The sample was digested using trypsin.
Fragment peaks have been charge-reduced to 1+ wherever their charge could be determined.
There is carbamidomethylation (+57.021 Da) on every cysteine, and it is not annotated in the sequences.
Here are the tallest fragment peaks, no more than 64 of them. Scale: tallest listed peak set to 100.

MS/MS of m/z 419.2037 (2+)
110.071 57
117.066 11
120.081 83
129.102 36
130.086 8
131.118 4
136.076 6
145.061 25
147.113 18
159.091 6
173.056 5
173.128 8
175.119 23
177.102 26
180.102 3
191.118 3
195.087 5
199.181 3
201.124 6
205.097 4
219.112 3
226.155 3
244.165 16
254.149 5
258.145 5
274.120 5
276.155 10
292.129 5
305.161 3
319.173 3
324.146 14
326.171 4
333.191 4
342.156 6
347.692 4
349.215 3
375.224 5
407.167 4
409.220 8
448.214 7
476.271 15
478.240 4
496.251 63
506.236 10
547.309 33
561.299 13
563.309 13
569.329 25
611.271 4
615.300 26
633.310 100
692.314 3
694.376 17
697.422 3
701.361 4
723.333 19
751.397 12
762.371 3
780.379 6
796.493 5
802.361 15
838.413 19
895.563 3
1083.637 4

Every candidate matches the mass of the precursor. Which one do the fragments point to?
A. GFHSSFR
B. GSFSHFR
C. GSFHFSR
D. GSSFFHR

A, sequence GFHSSFR. The counts of b and y ions that match are 7 for A, 4 for B, 5 for C and 3 for D.

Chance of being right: 98%
Ions assigned: 110.071 = Imm-H; 120.081 = Imm-F; 175.119 = y1; 177.102 = a2; 205.097 = b2; 305.161 = y2-17; 324.146 = b3-18; 342.156 = b3; 409.220 = y3; 478.240 = y4-18; 496.251 = y4; 615.300 = y5-18; 633.310 = y5; 762.371 = y6-18; 780.379 = y6